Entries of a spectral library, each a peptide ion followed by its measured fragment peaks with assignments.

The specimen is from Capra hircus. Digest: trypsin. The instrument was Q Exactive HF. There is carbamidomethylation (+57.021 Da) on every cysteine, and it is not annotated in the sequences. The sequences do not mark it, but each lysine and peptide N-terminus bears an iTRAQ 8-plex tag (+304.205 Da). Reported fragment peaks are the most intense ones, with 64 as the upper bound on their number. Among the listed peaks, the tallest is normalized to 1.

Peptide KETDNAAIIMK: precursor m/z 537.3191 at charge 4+
101.071, 0.06
102.055, 0.08 immonium E
104.053, 0.12 immonium M
110.071, 0.38
129.066, 0.06
129.102, 0.08
136.076, 0.19
139.086, 0.11
141.092, 0.10
141.103, 0.11
143.108, 0.06
145.100, 0.21
147.059, 0.10
147.109, 0.29
149.116, 0.07
153.108, 0.23
159.103, 0.09
163.111, 0.12
165.118, 0.07
169.134, 0.09
175.119, 0.10
191.106, 0.19
196.627, 0.17
201.181, 0.45
203.184, 0.32
205.191, 0.14
217.136, 0.06
219.192, 0.42
221.194, 0.23
223.201, 0.12
288.204, 0.09
305.208, 0.19 whole tag
323.219, 0.08
362.230, 0.10
369.257, 0.13 b1 2+
374.231, 0.08
423.237, 0.17
433.779, 0.13 b2 2+
440.279, 0.08 y5 2+
450.312, 0.07
451.314, 0.64 y1
475.313, 0.09
484.302, 0.07 b3 2+
541.318, 0.07
541.816, 0.44 b4 2+
576.326, 0.08
582.353, 0.34 y2
584.843, 0.08
585.319, 0.09
598.337, 0.14
598.836, 0.75 b5 2+
619.853, 0.06
620.357, 0.36
625.846, 0.07 b6-NH3 2+
633.855, 0.12
634.354, 1.00 b6 2+
645.384, 0.09
655.873, 0.17
661.368, 0.07
669.377, 0.10
669.873, 0.46 b7 2+
695.435, 0.10 y3
868.439, 0.08
963.497, 0.06
Estimated confidence: 0.99

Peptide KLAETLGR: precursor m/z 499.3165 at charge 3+
101.071, 0.16
102.055, 0.09 immonium E
110.072, 0.17
112.086, 0.20 immonium R-NH3
136.076, 0.24
139.087, 0.17
141.092, 0.32
145.101, 0.29
147.109, 0.38
149.116, 0.12
153.107, 0.29
157.097, 0.16
158.092, 0.27 y1-NH3
159.104, 0.31
163.111, 0.31
165.055, 0.11
165.118, 0.17
172.108, 0.09
175.119, 0.58 y1
182.081, 0.23
201.182, 0.82
203.184, 0.60
205.191, 0.33
215.115, 0.24 y2-NH3
219.193, 0.37
221.194, 0.31
223.201, 0.16
227.424, 0.09
232.140, 0.13 y2
304.225, 0.13
305.209, 0.28
322.236, 0.11
328.200, 0.13 y3-NH3
345.225, 0.10 y3
355.258, 0.16
368.758, 0.11
369.256, 1.00 b1 2+
388.281, 0.11
411.801, 0.11
425.798, 0.32 b2 2+
433.264, 0.54
446.273, 0.45 y4
451.313, 0.09
461.318, 0.22 b3 2+
525.835, 0.28 b4 2+
546.349, 0.21
567.356, 0.11 b5-H2O 2+
575.316, 0.23 y5
596.370, 0.47
638.376, 0.10
639.378, 0.13
646.351, 0.51 y6
665.409, 0.12
666.413, 0.19
668.421, 0.22
674.412, 0.23
677.423, 0.09
759.436, 0.72 y7
769.431, 0.20
887.532, 0.32
973.553, 0.14
1045.617, 0.20
1049.639, 0.19
1191.731, 0.32
Estimated confidence: 0.99

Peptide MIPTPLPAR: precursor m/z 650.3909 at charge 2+
102.055, 0.05
110.071, 0.21
112.087, 0.05 immonium R-NH3
136.076, 0.05
139.087, 0.11
141.091, 0.11
141.103, 0.07 internal-PA-CO
143.108, 0.05
145.101, 0.18
147.109, 0.21
149.117, 0.05
153.107, 0.07
157.097, 0.08
158.093, 0.05 y1-NH3
159.105, 0.11
163.111, 0.08
165.118, 0.04
169.097, 0.10 internal-PA
171.113, 0.06 internal-PT-CO
175.119, 0.38 y1
181.096, 0.08 internal-PT-H2O
183.149, 0.10 internal-IP-CO
186.124, 0.08
199.108, 0.11 internal-PT
201.183, 0.26
203.184, 0.20
205.191, 0.13
211.144, 0.09 internal-IP
219.192, 0.13
221.194, 0.08
223.201, 0.07
229.130, 0.06 y2-NH3
278.152, 0.08
283.178, 0.12
296.161, 0.04 internal-PTP
304.224, 0.08
305.208, 0.18
323.219, 0.07
326.183, 0.54 y3-NH3
337.223, 0.05
343.209, 0.16 y3
381.250, 0.05
408.254, 0.20 a1
409.245, 0.12 internal-IPTP
418.294, 0.05
436.249, 1.00 b1
451.312, 0.05
521.339, 0.07 a2
536.319, 0.13 y5-NH3
549.334, 0.28 b2
553.346, 0.23 y5
654.391, 0.05 y6
707.419, 0.16
733.430, 0.11 y7-H2O
734.421, 0.11 y7-NH3
747.434, 0.05 b4
751.446, 0.95 y7
864.527, 0.32 y8
951.534, 0.10
995.571, 0.75
1151.663, 0.07
1153.663, 0.12
1157.674, 0.11
1159.680, 0.05
Estimated confidence: 0.99

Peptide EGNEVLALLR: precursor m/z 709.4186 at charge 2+
101.071, 0.09
102.055, 0.10 immonium E
110.071, 0.27
112.087, 0.12 immonium R-NH3
112.113, 0.15
136.076, 0.13
141.092, 0.08
141.104, 0.10
145.100, 0.12
147.109, 0.26
158.093, 0.15 y1-NH3
159.090, 0.07
159.105, 0.11
163.111, 0.24
171.113, 0.07
175.119, 0.82 y1
183.150, 0.09
185.129, 0.08 internal-LA
197.129, 0.07
201.181, 0.41
203.184, 0.45
205.191, 0.23
211.180, 0.13
219.192, 0.24
221.194, 0.10
223.201, 0.12
227.175, 0.07 internal-LL
227.411, 0.10
227.435, 0.11
227.943, 0.07
271.177, 0.15 y2-NH3
288.202, 0.07 y2
301.115, 0.12 internal-GNE
305.210, 0.11 whole tag
376.246, 0.09
401.287, 0.12 y3
404.280, 0.09
434.250, 0.31 b1
451.314, 0.14
472.320, 0.11 y4
491.268, 0.07 b2
585.408, 0.13 y5
595.373, 0.08
605.314, 0.15 b3
684.477, 0.25 y6
706.364, 0.10 a4
734.358, 0.48 b4
813.519, 0.13 y7
833.427, 0.42 b5
927.557, 0.11 y8
946.510, 0.20 b6
984.590, 0.57 y9
1017.546, 0.30 b7
1095.606, 0.23
1113.627, 1.00 b8-NH3
1130.630, 0.07 b8
1197.648, 0.13
1199.653, 0.15
1253.715, 0.08
1257.713, 0.09
1269.706, 0.11
1271.723, 0.25
1275.713, 0.27
1277.716, 0.12
Estimated confidence: 0.99